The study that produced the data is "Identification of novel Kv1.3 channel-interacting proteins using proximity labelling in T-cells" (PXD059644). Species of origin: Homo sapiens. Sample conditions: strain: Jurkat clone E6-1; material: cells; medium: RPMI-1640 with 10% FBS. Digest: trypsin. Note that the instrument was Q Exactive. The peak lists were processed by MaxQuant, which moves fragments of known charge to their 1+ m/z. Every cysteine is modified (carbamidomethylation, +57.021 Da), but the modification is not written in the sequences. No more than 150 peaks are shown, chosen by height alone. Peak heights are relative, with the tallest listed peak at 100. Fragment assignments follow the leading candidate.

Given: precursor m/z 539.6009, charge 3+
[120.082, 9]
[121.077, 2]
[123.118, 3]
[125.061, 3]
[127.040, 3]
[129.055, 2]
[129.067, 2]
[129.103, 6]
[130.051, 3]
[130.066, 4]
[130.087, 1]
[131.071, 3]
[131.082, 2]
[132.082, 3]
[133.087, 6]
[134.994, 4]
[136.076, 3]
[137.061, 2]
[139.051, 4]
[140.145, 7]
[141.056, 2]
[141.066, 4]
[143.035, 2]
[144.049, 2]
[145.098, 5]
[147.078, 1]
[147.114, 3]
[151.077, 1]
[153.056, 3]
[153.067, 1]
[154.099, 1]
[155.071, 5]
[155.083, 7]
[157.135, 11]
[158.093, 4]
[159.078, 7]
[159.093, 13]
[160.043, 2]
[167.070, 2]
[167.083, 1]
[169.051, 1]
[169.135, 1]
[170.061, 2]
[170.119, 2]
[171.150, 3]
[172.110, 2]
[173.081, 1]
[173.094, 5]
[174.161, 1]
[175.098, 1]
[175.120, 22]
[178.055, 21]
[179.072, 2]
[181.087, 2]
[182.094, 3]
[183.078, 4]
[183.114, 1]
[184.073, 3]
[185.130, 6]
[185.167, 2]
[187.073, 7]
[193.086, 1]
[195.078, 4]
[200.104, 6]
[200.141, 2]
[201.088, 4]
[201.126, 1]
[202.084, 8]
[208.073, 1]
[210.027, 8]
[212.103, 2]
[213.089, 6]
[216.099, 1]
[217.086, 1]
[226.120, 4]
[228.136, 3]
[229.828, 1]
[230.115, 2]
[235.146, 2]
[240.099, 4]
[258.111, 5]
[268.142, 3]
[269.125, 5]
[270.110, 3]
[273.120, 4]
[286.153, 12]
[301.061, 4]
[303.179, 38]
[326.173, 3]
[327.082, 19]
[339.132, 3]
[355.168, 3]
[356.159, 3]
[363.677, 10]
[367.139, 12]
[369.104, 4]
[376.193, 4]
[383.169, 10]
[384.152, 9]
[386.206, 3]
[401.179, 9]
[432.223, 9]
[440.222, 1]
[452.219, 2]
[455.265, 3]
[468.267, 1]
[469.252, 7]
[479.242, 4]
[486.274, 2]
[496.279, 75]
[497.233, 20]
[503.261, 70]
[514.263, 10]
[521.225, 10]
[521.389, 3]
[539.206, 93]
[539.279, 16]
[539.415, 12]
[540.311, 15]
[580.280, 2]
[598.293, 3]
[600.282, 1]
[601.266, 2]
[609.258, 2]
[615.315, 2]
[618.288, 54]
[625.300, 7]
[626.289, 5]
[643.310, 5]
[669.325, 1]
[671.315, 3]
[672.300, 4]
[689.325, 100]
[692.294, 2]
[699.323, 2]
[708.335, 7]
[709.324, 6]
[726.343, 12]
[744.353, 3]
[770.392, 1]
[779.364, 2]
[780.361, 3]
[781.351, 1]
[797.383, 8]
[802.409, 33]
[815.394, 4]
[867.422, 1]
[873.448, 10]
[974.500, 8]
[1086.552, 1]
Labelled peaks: 175.120: y1 +R; 303.179: y2 +Q; 432.223: y3 +E; 503.261: y4 +A; 618.288: y5 +D; 689.325: y6 +A; 802.409: y7 +I; 873.448: y8 +A; 974.500: y9 +T; 200.104: b2 +QA; 401.179: b4 +SN; 514.263: b5 +L; 643.310: b6 +E; 744.353: b7 +T; 815.394: b8 +A; 158.093: y1-NH3; 286.153: y2-NH3; 600.282: y5-H2O; 601.266: y5-NH3; 671.315: y6-H2O; 672.300: y6-NH3; 479.242: y9-NH3^2; 182.094: b2-H2O; 183.078: b2-NH3; 269.125: b3-H2O; 270.110: b3-NH3; 383.169: b4-H2O; 384.152: b4-NH3; 625.300: b6-H2O; 726.343: b7-H2O; 797.383: b8-H2O; 172.110: a2; 486.274: a5; 615.315: a6; 131.082: internal AS-CO; 141.066: internal AS-H2O; 145.098: internal TA-CO; 155.083: internal TA-H2O; 157.135: internal AI-CO; 159.078: internal AS; 173.094: internal TA; 184.073: internal SN-H2O; 185.130: internal AI; 187.073: internal AD; 200.141: internal NL-CO; 201.088: internal AE; 202.084: internal SN; 228.136: internal NL; 230.115: internal EQ-CO; 240.099: internal EQ-H2O; 258.111: internal EQ; 273.120: internal ASN; 386.206: internal ASNL
Match: QASNLETAIADAEQR 0.99
Modified residues: none
Error: +0.4 ppm
Share of listed intensity explained: 51%
Bonds covered: 12 of 14
Order not shown by the fragments: Q1-A2, S3-N4